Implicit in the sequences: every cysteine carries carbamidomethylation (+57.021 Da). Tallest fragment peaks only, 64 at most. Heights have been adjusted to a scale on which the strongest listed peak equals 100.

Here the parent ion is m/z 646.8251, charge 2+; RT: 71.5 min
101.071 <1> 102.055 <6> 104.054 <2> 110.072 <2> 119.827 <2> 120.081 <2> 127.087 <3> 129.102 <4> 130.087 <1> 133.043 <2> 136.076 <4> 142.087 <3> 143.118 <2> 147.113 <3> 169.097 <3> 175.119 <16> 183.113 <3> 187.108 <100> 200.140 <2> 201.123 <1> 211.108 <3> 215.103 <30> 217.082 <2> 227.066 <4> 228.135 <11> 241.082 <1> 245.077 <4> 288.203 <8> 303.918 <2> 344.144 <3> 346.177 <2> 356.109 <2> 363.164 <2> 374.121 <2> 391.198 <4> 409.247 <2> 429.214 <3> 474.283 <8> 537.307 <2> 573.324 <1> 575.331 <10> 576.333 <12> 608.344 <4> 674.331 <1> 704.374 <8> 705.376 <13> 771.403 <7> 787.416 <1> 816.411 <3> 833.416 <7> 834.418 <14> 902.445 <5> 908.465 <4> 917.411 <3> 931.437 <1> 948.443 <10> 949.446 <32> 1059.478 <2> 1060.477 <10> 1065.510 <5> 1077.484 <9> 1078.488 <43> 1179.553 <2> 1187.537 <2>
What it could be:
* INYMYAQYVK (90%)
Chemical formula: C61H89N13O16S
Mass error: +6.6 ppm
Share of listed intensity explained: 13%
Cleavages seen: 8 of 9
Source protein: cGMP-specific 3',5'-cyclic phosphodiesterase (Pde5a, Q8CG03)
Protein positions: 397-406
Protein's organism: Mus musculus
Observed mass: 1291.636 Da
Residues whose order the peaks leave open: Y8-V9
Fragment annotation: Imm-Q (101.071), Imm-M (104.054), y1-H2O (129.102), y1-NH3 (130.087), Imm-Y (136.076), y1 (147.113), a2 (200.140), b2-NH3 (211.108), b2 (228.135), b3 (391.198), y3 (409.247), y4 (537.307), y5 (608.344), y6 (771.403), y7 (902.445), y8 (1065.510), y9 (1179.553)
Probably mixed in: DVEDEETWIR (2+), giving y1 (175.119), b2 (215.103), y2 (288.203), b3 (344.144), y3 (474.283), y4 (575.331), y5 (704.374), y6 (833.416), y7 (948.443), y8 (1077.484)

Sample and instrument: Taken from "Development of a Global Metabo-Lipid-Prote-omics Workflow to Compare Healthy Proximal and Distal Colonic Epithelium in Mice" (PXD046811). Species sampled: Mus musculus. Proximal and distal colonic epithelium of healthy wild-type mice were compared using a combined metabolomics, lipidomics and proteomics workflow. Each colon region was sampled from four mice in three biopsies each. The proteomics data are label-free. Recorded for this sample: genotype: wild type; health: healthy. enzyme=trypsin. Data were collected with HCD fragmentation on Q Exactive HF-X.